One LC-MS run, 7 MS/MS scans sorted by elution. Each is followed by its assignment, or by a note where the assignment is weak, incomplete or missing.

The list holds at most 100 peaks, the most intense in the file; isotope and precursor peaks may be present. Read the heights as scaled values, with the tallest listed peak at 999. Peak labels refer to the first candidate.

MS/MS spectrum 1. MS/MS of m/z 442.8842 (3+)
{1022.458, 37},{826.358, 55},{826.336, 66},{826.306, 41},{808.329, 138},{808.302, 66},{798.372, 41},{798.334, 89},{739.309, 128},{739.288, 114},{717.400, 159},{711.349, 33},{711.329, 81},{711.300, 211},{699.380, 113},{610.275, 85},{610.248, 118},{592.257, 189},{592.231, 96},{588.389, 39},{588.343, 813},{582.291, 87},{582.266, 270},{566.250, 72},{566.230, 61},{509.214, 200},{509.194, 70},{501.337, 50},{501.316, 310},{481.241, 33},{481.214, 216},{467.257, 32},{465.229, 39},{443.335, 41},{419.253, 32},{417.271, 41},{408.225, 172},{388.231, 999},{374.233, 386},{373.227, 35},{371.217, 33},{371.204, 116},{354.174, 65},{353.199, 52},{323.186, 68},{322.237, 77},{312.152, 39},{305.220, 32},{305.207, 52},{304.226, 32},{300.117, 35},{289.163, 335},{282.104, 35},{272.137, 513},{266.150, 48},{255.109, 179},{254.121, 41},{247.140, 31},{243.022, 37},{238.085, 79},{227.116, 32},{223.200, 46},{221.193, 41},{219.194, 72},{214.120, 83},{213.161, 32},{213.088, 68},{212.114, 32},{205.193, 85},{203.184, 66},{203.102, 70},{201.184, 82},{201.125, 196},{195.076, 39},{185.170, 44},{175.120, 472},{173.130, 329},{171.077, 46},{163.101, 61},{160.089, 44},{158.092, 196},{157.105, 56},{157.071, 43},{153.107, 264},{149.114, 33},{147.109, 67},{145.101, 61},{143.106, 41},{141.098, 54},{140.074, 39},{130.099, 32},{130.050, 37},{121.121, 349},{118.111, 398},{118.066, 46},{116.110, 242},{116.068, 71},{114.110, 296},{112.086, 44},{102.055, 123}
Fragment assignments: nothing assigned
Possible peptides: no peptide assigned

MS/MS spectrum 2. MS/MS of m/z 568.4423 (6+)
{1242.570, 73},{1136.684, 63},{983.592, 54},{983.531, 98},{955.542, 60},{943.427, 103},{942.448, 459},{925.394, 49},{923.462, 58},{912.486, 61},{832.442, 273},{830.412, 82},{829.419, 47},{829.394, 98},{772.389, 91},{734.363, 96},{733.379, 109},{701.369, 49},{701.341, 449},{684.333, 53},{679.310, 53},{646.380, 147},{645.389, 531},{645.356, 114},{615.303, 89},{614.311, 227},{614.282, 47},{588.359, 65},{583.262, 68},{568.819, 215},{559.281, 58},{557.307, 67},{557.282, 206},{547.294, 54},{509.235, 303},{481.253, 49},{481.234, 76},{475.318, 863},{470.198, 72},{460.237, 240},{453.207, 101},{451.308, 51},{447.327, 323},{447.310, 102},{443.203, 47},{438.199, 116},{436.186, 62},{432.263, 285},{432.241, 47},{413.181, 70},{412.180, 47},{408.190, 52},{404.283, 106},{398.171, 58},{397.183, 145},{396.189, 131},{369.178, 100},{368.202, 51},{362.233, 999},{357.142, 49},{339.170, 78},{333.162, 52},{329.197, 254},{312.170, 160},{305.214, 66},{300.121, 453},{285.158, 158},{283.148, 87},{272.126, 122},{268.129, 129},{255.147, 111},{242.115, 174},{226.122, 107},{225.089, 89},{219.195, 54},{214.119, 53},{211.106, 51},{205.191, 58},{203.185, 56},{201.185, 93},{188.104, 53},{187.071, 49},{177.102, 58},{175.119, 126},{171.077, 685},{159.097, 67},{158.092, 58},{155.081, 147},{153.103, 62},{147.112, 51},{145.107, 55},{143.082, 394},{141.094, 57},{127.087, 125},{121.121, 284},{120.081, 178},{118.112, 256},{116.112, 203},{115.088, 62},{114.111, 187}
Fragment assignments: nothing assigned
Possible peptides: none found

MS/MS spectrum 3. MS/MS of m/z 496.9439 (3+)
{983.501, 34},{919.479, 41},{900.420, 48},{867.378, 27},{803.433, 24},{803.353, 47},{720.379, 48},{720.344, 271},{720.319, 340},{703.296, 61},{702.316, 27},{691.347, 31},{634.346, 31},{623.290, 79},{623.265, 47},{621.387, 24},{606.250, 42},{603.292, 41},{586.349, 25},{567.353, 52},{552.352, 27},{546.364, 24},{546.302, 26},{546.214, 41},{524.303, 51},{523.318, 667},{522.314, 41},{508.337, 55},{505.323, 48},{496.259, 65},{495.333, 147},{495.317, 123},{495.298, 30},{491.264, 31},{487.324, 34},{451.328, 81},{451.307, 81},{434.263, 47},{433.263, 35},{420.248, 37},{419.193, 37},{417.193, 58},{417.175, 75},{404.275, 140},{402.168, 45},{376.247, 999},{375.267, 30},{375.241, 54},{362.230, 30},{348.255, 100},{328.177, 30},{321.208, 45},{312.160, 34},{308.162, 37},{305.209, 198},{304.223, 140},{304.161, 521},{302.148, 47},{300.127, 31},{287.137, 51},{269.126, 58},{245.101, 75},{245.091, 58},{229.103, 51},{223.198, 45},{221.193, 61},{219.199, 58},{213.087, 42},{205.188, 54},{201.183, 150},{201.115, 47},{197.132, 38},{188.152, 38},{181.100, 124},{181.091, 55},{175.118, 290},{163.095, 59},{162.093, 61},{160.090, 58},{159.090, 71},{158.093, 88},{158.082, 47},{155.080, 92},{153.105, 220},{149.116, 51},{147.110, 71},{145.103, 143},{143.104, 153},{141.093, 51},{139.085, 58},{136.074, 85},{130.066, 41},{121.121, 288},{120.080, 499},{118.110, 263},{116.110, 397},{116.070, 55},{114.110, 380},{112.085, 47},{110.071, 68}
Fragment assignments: nothing assigned
Possible peptides: no confident match

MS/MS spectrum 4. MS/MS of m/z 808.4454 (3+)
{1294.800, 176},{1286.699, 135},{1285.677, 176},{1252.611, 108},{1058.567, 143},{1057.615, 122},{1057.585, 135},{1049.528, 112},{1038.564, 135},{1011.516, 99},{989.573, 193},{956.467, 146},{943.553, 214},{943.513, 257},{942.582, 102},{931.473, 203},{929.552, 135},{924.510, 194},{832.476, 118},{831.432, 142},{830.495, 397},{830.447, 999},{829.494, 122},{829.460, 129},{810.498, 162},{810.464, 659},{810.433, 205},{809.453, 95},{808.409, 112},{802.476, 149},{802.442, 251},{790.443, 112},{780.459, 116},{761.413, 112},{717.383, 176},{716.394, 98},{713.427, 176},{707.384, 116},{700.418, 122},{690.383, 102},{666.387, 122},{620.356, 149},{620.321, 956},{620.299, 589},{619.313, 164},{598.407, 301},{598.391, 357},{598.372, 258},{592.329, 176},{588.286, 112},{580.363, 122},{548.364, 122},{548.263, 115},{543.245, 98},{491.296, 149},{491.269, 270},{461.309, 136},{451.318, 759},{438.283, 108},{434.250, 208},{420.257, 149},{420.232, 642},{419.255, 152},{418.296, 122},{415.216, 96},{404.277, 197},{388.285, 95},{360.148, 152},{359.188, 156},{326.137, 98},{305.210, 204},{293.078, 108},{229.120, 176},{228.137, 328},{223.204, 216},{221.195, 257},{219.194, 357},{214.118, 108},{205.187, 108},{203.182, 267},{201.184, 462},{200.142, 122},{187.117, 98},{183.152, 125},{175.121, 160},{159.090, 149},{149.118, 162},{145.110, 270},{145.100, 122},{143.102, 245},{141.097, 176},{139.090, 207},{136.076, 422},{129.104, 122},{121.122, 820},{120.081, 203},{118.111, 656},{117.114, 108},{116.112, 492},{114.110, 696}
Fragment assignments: nothing assigned
Possible peptides: unassigned

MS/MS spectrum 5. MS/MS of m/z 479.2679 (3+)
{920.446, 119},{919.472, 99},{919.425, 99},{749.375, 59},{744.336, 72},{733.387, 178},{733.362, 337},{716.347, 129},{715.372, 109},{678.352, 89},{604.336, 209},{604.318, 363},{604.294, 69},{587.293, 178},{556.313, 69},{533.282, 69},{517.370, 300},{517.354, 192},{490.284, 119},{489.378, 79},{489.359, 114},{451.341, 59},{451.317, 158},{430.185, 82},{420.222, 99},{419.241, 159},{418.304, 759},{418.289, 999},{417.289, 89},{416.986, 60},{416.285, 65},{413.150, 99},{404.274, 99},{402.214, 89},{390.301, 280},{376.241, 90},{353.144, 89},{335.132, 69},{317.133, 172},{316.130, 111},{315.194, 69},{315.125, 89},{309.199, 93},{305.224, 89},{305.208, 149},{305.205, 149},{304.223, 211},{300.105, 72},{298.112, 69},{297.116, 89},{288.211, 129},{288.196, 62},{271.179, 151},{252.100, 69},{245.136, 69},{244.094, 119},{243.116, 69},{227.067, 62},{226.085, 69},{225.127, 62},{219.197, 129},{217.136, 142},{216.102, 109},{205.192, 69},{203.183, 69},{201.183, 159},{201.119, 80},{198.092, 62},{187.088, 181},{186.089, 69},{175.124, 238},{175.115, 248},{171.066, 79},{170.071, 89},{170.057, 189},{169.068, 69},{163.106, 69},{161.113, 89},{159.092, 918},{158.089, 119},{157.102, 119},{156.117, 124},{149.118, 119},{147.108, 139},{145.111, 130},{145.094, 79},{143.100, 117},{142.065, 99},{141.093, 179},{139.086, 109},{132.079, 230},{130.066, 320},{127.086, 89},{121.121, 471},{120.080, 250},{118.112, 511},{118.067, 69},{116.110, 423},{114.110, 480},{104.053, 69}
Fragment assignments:
419.241 → y(3)
490.284 → y(4)
604.318 → y(5)
733.362 → y(6)
418.304 → b(1)
517.370 → b(2)
271.179 → y(2)-NH3
402.214 → y(3)-NH3
587.293 → y(5)-NH3
716.347 → y(6)-NH3
390.301 → a(1)
489.378 → a(2)
104.053 → M immonium
159.092 → W immonium
114.110 → reporter ion
116.110 → reporter ion
118.112 → reporter ion
121.121 → reporter ion
Possible peptides:
1) (+304.21)-LVWENAMIR, 90%
Modified residues: an iTRAQ 8-plex tag on the N-terminus
Cleavages seen: 6 of 8
Residues the ladder does not order: M7-R9

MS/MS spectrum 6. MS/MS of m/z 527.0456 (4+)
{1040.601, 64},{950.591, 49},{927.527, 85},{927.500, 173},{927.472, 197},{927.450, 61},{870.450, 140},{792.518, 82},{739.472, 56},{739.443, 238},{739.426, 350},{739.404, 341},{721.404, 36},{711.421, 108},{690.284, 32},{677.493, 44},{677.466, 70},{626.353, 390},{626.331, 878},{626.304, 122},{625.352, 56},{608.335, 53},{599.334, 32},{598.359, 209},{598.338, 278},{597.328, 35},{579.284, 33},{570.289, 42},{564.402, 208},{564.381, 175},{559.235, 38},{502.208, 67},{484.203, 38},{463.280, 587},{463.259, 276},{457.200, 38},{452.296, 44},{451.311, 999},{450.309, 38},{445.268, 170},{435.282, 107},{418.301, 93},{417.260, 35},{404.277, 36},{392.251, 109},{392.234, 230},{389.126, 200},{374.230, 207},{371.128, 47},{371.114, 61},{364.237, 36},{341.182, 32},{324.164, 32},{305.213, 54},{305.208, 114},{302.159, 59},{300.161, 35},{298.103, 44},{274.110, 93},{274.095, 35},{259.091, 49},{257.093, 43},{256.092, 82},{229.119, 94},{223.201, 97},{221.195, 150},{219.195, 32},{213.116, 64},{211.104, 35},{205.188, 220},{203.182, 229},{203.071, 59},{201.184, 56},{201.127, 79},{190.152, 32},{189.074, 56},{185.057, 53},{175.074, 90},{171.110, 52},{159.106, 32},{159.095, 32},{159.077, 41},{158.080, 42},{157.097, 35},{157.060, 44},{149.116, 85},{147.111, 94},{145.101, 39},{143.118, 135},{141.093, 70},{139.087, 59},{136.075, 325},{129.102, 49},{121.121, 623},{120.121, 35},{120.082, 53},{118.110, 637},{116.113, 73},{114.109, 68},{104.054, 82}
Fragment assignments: nothing assigned
Possible peptides: unidentified

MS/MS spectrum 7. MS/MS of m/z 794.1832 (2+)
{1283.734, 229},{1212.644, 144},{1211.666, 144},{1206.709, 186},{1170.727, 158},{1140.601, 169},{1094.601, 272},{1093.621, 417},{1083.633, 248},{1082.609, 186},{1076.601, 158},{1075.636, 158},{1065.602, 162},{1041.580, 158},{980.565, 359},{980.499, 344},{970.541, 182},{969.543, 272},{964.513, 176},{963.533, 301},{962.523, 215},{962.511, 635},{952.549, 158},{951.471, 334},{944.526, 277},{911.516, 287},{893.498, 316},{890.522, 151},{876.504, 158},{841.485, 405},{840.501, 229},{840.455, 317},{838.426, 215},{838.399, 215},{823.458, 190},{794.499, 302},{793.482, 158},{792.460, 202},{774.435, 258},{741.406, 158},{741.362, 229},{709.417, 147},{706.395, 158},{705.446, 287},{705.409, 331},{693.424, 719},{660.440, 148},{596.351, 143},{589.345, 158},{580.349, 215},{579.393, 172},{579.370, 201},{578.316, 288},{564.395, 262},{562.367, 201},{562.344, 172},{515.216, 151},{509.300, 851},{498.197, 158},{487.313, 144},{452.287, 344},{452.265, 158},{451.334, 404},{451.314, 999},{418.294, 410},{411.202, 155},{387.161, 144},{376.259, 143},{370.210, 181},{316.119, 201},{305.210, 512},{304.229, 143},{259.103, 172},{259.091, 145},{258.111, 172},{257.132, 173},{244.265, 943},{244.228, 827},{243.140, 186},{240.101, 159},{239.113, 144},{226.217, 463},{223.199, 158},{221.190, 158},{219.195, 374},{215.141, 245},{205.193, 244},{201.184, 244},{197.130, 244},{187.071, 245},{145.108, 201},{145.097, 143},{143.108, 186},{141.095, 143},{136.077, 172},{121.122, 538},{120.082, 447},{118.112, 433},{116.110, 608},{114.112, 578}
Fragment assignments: nothing assigned
Possible peptides: no reliable match

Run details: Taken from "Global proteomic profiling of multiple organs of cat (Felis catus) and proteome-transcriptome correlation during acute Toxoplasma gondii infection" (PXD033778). Organism(s): Felis catus. Recorded for this sample: time: 7 days post-infection. The peptides come from proteins digested with trypsin. For these measurements the instrument was TripleTOF 5600.